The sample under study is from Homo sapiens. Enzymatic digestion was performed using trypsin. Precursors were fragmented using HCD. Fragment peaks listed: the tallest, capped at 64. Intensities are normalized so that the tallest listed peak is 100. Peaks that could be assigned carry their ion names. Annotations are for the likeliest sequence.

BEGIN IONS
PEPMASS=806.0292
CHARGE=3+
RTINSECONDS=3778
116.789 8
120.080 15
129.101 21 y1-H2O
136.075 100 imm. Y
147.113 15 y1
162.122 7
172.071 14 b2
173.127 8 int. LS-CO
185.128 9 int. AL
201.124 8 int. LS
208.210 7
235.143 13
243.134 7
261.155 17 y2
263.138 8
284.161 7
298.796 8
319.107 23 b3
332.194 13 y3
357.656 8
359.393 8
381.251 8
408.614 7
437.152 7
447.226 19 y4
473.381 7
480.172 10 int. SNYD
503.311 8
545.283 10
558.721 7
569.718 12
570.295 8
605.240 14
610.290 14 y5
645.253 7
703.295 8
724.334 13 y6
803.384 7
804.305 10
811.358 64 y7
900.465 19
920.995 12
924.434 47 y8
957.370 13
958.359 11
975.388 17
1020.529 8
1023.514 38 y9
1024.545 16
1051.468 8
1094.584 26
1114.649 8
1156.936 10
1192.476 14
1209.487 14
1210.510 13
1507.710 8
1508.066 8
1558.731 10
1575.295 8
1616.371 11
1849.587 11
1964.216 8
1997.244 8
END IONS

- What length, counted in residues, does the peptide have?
  21 amino acid residues.

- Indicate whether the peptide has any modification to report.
  Yes, the peptide bears oxidation on M3.

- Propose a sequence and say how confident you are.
  GNM(ox)YYENSYALAVLSNYDANK [confident, 99%]

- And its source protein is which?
  Epidermal growth factor receptor (EGFR, P00533), residues 109 to 129.